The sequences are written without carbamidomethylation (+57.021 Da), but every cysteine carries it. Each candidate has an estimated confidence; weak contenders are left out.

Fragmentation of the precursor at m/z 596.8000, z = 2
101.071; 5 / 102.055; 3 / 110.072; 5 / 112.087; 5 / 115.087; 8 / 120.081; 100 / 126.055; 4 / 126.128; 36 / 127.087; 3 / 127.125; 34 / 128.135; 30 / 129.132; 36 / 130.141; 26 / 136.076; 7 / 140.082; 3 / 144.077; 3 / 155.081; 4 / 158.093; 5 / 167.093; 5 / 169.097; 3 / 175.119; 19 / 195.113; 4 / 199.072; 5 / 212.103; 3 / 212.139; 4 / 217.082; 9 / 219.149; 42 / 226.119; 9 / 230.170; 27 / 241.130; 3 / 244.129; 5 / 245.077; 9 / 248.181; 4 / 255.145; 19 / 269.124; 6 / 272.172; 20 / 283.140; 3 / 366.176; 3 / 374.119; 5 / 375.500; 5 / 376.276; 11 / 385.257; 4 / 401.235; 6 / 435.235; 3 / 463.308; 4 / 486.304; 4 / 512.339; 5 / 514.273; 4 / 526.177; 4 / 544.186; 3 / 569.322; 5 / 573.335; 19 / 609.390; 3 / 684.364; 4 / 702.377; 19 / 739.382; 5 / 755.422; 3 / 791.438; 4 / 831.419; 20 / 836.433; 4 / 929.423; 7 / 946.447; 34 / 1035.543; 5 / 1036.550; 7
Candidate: FVN(+0.98)EESTIPR (0.90)
Formula: C52H81N13O19; Theoretical neutral mass: 1191.5772 Da; Matched intensity: 49%; Bond coverage: 8 of 9; Taxon: Homo sapiens; Precursor neutral mass: 1191.585 Da; Order not fixed by the main ion series: F1-V2
Fragment annotation:
101.071; 5 (n/a) / 102.055; 3 (Imm-E) / 110.072; 5 (n/a) / 112.087; 5 (Imm-R-NH3) / 115.087; 8 (n/a) / 120.081; 100 (Imm-F) / 126.055; 4 (n/a) / 126.128; 36 (n/a) / 127.087; 3 (n/a) / 127.125; 34 (n/a) / 128.135; 30 (n/a) / 129.132; 36 (n/a) / 130.141; 26 (n/a) / 136.076; 7 (n/a) / 140.082; 3 (n/a) / 144.077; 3 (n/a) / 155.081; 4 (n/a) / 158.093; 5 (y1-NH3) / 167.093; 5 (n/a) / 169.097; 3 (n/a) / 175.119; 19 (y1) / 195.113; 4 (n/a) / 199.072; 5 (int(ES-H2O)) / 212.103; 3 (n/a) / 212.139; 4 (n/a) / 217.082; 9 (int(ES)) / 219.149; 42 (a2) / 226.119; 9 (n/a) / 230.170; 27 (n/a) / 241.130; 3 (n/a) / 244.129; 5 (n/a) / 245.077; 9 (int(N(+0.98)E)) / 248.181; 4 (n/a) / 255.145; 19 (y2-NH3) / 269.124; 6 (n/a) / 272.172; 20 (y2) / 283.140; 3 (n/a) / 366.176; 3 (n/a) / 374.119; 5 (int(N(+0.98)EE)) / 375.500; 5 (n/a) / 376.276; 11 (n/a) / 385.257; 4 (y3) / 401.235; 6 (n/a) / 435.235; 3 (n/a) / 463.308; 4 (n/a) / 486.304; 4 (y4) / 512.339; 5 (n/a) / 514.273; 4 (n/a) / 526.177; 4 (n/a) / 544.186; 3 (n/a) / 569.322; 5 (n/a) / 573.335; 19 (y5) / 609.390; 3 (n/a) / 684.364; 4 (y6-H2O) / 702.377; 19 (y6) / 739.382; 5 (n/a) / 755.422; 3 (n/a) / 791.438; 4 (n/a) / 831.419; 20 (y7) / 836.433; 4 (n/a) / 929.423; 7 (y8-NH3) / 946.447; 34 (y8) / 1035.543; 5 (n/a) / 1036.550; 7 (n/a)

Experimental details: The sample derives from Homo sapiens. Fragmented using HCD.